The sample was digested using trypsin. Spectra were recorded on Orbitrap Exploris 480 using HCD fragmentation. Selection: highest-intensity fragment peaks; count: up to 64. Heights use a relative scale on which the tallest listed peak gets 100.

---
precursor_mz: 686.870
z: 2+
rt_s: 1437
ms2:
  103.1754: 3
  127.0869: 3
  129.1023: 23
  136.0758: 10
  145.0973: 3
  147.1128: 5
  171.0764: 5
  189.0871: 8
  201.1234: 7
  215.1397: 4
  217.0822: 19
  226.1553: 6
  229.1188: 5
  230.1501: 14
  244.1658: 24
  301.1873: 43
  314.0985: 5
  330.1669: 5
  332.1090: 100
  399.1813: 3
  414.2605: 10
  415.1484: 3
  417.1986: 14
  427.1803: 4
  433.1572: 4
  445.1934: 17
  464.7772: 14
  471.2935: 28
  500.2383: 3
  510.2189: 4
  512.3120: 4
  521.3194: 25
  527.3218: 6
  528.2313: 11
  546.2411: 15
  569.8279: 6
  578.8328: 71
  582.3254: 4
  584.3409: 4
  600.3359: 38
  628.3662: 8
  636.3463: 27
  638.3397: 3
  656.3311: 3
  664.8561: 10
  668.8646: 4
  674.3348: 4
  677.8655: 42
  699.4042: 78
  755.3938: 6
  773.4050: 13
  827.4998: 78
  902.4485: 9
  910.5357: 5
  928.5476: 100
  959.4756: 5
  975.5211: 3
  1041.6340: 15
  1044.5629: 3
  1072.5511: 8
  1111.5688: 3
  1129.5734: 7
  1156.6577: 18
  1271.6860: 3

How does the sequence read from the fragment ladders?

The precursor has m/z 686.870 and charge 2+, which gives a neutral mass of 1371.725 Da.

Start at 19.018 (water plus a proton) and follow the y series from the C-terminus:
y1 147.1128: +128.0950 = K
y2 244.1658: +97.0530 = P
y3 301.1873: +57.0215 = G
y5 471.2935: +170.1062 = possibly A + V, or G + L/I
y6 600.3359: +129.0424 = E
y7 699.4042: +99.0683 = V
y8 827.4998: +128.0956 = K
y9 928.5476: +101.0478 = T
y10 1041.6340: +113.0864 = L/I
y11 1156.6577: +115.0237 = D
y12 1271.6860: +115.0283 = D
Last y -> MH+ (whole peptide): 101.05 = T

Starting from a proton (1.007), the b series reads from the N-terminus:
b2 217.0822: +216.0749 = possibly C + L/I, or D + T, or E + S
b3 332.1090: +115.0268 = D
b4 445.1934: +113.0844 = L/I
b5 546.2411: +101.0477 = T
b6 674.3348: +128.0937 = K
b7 773.4050: +99.0702 = V
b8 902.4485: +129.0435 = E
b9 959.4756: +57.0271 = G
b10 1072.5511: +113.0755 = L/I
b11 1129.5734: +57.0223 = G
How far from the last b ion to MH+ minus water? 225.15 = possibly K + P

The matched peptide is TDDLTKVEGIGPK, calculated mass 1371.725 Da. The masses do not tell L from I, so that choice is not read from the ladders.

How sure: 99%
Fragment annotation: b3 (332.1090), y9 (928.5476), y8 (827.4998), y7 (699.4042), y11 2+ (578.8328), y3 (301.1873), p-H2O 2+ (677.8655), y6 (600.3359), y5 (471.2935), y12 2+ (636.3463), y10 2+ (521.3194), y2 (244.1658), y1-H2O (129.1023), b2 (217.0822), y11 (1156.6577), b4 (445.1934), y10 (1041.6340), b5 (546.2411), a4 (417.1986), y9 2+ (464.7772), int TK (230.1501), b7 (773.4050), b5-H2O (528.2313), b8 (902.4485), b10 (1072.5511), a2 (189.0871), int DL-CO (201.1234), b11 (1129.5734), y11-H2O 2+ (569.8279), y2-H2O (226.1553), b7-H2O (755.3938), y1 (147.1128), y9-H2O (910.5357), int DLT (330.1669), b9 (959.4756), int DL (229.1188), b3-H2O (314.0985), y6-H2O (582.3254), b4-H2O (427.1803), b6 (674.3348), y10-H2O 2+ (512.3120), int LT (215.1397), b11-H2O (1111.5688), a10 (1044.5629), b6-H2O (656.3311), y12 (1271.6860)